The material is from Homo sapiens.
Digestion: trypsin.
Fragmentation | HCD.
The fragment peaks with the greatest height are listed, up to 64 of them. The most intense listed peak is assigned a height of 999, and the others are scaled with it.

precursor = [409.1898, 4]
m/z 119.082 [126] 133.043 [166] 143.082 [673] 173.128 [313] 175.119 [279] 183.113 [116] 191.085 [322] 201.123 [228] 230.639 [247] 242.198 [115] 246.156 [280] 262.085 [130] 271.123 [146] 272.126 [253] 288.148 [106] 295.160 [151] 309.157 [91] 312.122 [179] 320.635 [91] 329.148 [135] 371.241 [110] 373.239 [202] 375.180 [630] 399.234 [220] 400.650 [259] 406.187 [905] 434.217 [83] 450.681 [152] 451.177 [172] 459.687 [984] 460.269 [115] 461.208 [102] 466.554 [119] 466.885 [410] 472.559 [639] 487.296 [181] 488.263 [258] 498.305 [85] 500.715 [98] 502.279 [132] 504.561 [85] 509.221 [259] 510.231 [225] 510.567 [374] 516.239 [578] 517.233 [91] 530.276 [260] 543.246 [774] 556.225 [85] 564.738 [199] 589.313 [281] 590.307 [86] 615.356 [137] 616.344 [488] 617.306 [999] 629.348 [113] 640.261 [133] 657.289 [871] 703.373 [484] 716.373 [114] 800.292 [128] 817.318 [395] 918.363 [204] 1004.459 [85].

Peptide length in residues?
The peptide has 13 residues.

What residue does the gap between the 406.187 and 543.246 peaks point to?
They sit 137.059 apart, and that matches histidine (H) (residue mass 137.059).

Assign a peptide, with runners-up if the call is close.
SMRIEVTC[Carbamidomethyl]NHC[Carbamidomethyl]AR
Est. probability: 0.99

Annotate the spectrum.
175.119 y(1), 246.156 y(2), 406.187 y(3), 543.246 y(4), 272.126 y(4)^2+, 657.289 y(5), 329.148 y(5)^2+, 817.318 y(6), 918.363 y(7), 459.687 y(7)^2+, 509.221 y(8)^2+, 472.559 y(11)^3+, 516.239 y(12)^3+, 375.180 b(3), 488.263 b(4), 617.306 b(5), 309.157 b(5)^2+, 716.373 b(6), 640.261 y(5)-NH3, 320.635 y(5)-NH3^2+, 800.292 y(6)-NH3, 400.650 y(6)-NH3^2+, 450.681 y(7)-H2O^2+, 451.177 y(7)-NH3^2+, 564.738 y(9)-H2O^2+, 191.085 a(2), 460.269 a(4), 589.313 a(5), 173.128 int(VT-CO), 183.113 int(VT-H2O), 201.123 int(VT), 262.085 int(TC[Carbamidomethyl]), 288.148 int(MR), 399.234 int(RIE), 498.305 int(RIEV), 530.276 int(MRIE), 133.043 imm C(cam)